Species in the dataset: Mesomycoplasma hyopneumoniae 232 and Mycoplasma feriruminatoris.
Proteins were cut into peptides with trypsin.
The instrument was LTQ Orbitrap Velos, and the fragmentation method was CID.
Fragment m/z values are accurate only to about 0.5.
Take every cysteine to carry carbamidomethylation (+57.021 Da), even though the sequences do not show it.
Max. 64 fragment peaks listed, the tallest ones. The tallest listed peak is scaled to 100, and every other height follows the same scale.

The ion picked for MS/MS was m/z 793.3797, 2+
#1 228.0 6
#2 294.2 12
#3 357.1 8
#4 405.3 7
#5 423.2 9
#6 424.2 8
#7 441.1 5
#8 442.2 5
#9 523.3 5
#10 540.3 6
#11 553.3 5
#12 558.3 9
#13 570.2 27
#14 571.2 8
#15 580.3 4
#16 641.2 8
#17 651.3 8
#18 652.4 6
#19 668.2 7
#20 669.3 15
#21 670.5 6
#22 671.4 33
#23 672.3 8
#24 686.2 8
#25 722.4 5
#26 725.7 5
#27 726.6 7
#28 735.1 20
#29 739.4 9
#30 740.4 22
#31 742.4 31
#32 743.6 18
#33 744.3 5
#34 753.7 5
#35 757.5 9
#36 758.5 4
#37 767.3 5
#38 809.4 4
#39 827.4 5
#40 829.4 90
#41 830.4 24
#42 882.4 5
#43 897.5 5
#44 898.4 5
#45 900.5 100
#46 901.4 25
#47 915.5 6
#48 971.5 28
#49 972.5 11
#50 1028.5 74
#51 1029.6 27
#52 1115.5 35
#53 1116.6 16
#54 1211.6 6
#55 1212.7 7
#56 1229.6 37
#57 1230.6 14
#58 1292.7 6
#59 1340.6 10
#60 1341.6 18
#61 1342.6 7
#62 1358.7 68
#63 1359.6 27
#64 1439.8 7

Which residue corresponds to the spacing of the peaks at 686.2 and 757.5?
The match is alanine (A): gap 71.3, residue mass 71.0.

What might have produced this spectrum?
VQENSGAASATFEFK
Est. probability: 0.99

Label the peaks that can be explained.
b2	228.0
y2	294.2
b3	357.1
y3-H2O	405.3
y3	423.2
b5-H2O	540.3
y4-NH3	553.3
b5 or y11^2	558.3
y4	570.2
y4 13C	571.2
b7-H2O	668.2
b7-NH3	669.3
y5	671.4
y5 13C	672.3
b7	686.2
y14-H2O^2	735.1
b8-H2O	739.4
b8-NH3	740.4
y6	742.4
b8	757.5
b8 13C	758.5
b9-NH3	827.4
y7	829.4
y7 13C	830.4
y8-H2O	882.4
b10-H2O	897.5
b10-NH3	898.4
y8	900.5
y8 13C	901.4
b10	915.5
y9	971.5
y9 13C	972.5
y10	1028.5
y10 13C	1029.6
y11	1115.5
y11 13C	1116.6
y12-H2O	1211.6
y12	1229.6
y12 13C	1230.6
b13	1292.7
y13-H2O	1340.6
y13-NH3	1341.6
y13-NH3 13C	1342.6
y13	1358.7
y13 13C	1359.6

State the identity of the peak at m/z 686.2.
The identity of the m/z 686.2 peak is b7: the first 7 residues (VQENSGA), charge 1+.

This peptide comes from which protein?
DUF1410 domain-containing protein (mhp447, Q600K8, Mesomycoplasma hyopneumoniae), residues 1495 to 1509.

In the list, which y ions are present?
y2, y3, y4, y5, y6, y7, y8, y9, y10, y11, y12 and y13.